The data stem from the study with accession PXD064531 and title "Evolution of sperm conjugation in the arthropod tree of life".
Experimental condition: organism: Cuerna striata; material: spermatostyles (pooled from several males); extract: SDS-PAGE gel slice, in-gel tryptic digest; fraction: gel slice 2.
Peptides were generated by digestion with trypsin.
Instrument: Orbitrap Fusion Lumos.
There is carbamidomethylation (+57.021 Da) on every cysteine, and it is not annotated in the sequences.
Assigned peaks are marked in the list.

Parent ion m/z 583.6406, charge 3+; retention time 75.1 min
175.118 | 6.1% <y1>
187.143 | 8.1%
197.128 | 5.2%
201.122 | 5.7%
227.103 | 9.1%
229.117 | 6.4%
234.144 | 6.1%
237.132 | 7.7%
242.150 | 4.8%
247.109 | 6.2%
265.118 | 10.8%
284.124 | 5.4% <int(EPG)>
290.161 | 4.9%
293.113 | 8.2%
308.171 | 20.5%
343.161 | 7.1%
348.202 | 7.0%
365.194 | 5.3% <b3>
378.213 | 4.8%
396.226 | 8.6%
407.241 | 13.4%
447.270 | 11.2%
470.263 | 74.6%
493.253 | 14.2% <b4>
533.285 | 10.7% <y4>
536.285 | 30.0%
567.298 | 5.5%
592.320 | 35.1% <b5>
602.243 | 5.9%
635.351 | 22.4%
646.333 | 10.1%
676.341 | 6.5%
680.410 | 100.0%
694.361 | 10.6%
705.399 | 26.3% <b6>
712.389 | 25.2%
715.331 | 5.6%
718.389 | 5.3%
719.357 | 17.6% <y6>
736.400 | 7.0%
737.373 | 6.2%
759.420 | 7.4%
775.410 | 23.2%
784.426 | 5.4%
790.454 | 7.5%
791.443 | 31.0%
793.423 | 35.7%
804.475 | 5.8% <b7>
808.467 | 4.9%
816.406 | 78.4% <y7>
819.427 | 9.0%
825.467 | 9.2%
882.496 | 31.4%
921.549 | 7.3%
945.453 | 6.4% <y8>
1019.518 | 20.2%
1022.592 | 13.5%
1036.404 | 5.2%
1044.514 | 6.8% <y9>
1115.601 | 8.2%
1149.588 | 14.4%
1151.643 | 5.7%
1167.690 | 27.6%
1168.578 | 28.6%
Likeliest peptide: NHLQVIVEPGELNMR
Confidence in the match: 99%
PTMs: none | Molecular formula: C75H125N23O23S | Calculated mass: 1747.9039 Da | Error: -2.3 ppm | Intensity explained: 22% | Bond coverage: 9 of 14 | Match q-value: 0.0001 | Protein match: CASC1 C-terminal domain-containing protein (g.5123, A0A1B6FPG4) | Measured neutral mass: 1747.900 Da | Order not fixed by the main ion series: N1-L3, G10-E11, L12-M14
Probably co-isolated: GIHVEVTGPEYETLQPIHVSK (4+, m/z 584.06): y2 234.144, b3 308.171, b4 407.241, b5 536.285, b6 635.351, y6 680.410, b7 736.400, b8 793.423, y7 808.467, y8 921.549, b10 1019.518, y10 1151.643